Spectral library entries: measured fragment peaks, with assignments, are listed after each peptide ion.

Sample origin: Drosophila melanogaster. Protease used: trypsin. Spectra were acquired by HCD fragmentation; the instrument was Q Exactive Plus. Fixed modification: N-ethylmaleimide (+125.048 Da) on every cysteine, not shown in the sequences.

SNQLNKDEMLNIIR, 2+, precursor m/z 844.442
120.081  5
129.103  19
136.076  8
138.406  5
175.119  45 [y1]
202.082  25 [b2]
211.108  6
219.109  11
226.119  6
242.150  8 [int. QL]
243.109  6 [int. NQ]
243.145  8 [int. NK]
288.203  22 [y2]
302.146  6 [a3]
312.130  6 [b3-H2O]
313.114  10 [b3-NH3]
330.141  78 [b3]
356.193  6 [int. NQL]
398.204  7
401.287  14 [y3]
415.230  7 [a4]
426.198  6 [b4-NH3]
443.225  28 [b4]
495.221  6
497.273  9
512.238  9
515.331  20 [y4]
540.241  7 [b5-NH3]
557.268  11 [b5]
623.336  9 [y10²⁺]
625.320  8
628.414  22 [y5]
679.876  19 [y11²⁺]
716.408  39
723.324  7
723.394  9
726.388  5
734.902  15 [y12-H2O²⁺]
735.395  30 [y12-NH3²⁺]
743.907  22 [y12²⁺]
759.455  22 [y6]
800.389  11 [b7]
800.928  9 [y13²⁺]
806.412  13
813.880  5
826.926  7
827.420  10
835.443  18 [precursor-H2O²⁺]
835.933  100 [precursor-NH3²⁺]
865.448  5
888.497  40 [y7]
929.432  10 [b8]
935.542  49
953.472  9
1003.524  83 [y8]
1063.602  13
1131.619  43 [y9]
1228.641  11 [y10-NH3]
1233.706  5
1245.663  96 [y10]
1341.720  5 [y11-NH3]
1358.750  37 [y11]
1400.689  6 [b12]
1513.770  6 [b13]
Posterior probability: 99%

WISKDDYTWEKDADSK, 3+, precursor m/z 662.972
147.113  19 [y1]
154.050  8
159.092  47 [imm(W)]
169.134  6
170.060  8
171.113  7
173.129  10 [int. IS-CO]
175.119  19
187.087  11
187.144  15
200.143  11
201.124  9 [int. IS]
212.103  5
213.160  6
215.139  10
216.135  22 [y2-H2O]
227.155  6
234.145  100 [y2]
235.075  8
240.135  5
249.160  5
254.150  5
255.149  29
272.176  94 [a2]
283.144  7
300.171  15 [b2]
331.161  5 [y3-H2O]
420.209  14 [y4]
428.261  8
430.194  7 [int. KDAD]
446.188  6 [int. SKDD]
489.732  9 [y8²⁺]
535.238  14 [y5]
550.227  7
600.948  9 [y15³⁺]
621.787  6 [y10²⁺]
635.315  22
648.301  6
651.294  6
657.300  38 [precursor-NH3³⁺]
727.809  7 [y12-H2O²⁺]
728.313  9 [y12-H2O²⁺ M+1]
736.813  12 [y12²⁺]
744.846  5
774.363  7 [y7-H2O]
784.348  13 [b12²⁺]
792.370  16 [y7]
802.359  7
835.371  20 [y14-H2O²⁺]
843.894  6
844.376  98 [y14²⁺]
868.876  12 [b14-NH3²⁺]
875.893  13
877.388  36 [b14²⁺]
900.920  13 [y15²⁺]
901.418  16 [y15²⁺ M+1]
902.506  10
908.420  8 [b7]
978.449  18 [y8]
991.460  8 [b8-H2O]
1009.451  6
1079.503  7 [y9]
1242.564  6 [y10]
1454.607  21 [y12-H2O]
Posterior probability: 99%

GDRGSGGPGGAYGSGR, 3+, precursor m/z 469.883
110.072  100
112.087  19 [imm(R-NH3)]
129.102  68
130.087  24
136.076  62 [imm(Y)]
138.066  11
147.113  48
155.118  33
166.114  18
175.119  27 [y1]
203.121  48
207.113  10
223.156  53
231.116  11
232.140  12 [y2]
244.166  18
251.150  51
262.140  27
270.133  16 [y5²⁺]
319.172  10 [y3]
333.177  18
333.652  9 [b8-H2O²⁺]
371.167  15 [b9²⁺]
376.171  9
376.194  88 [y4]
385.685  11
390.673  14 [b10-H2O²⁺]
399.678  35 [b10²⁺]
410.168  9
411.199  21 [y9²⁺]
421.202  13
426.193  11 [b11-H2O²⁺]
435.198  10 [b11²⁺]
438.720  15
447.708  13
450.573  17
459.702  17 [y11-NH3²⁺]
461.242  11
463.571  10
463.880  16 [precursor-H2O³⁺]
463.907  14
490.228  12
493.252  16
539.258  87 [y5]
559.259  13 [a7]
587.253  57 [b7]
605.252  9
606.335  11
610.294  17 [y6]
611.793  17
667.318  28 [y7]
677.373  11
688.362  67
706.301  61
724.336  32 [y8]
741.329  14 [b9]
792.399  14
798.348  30 [b10]
801.447  37
803.374  8 [y9-H2O]
837.339  9
838.346  10
841.390  10 [a11]
869.389  25 [b11]
Posterior probability: 99%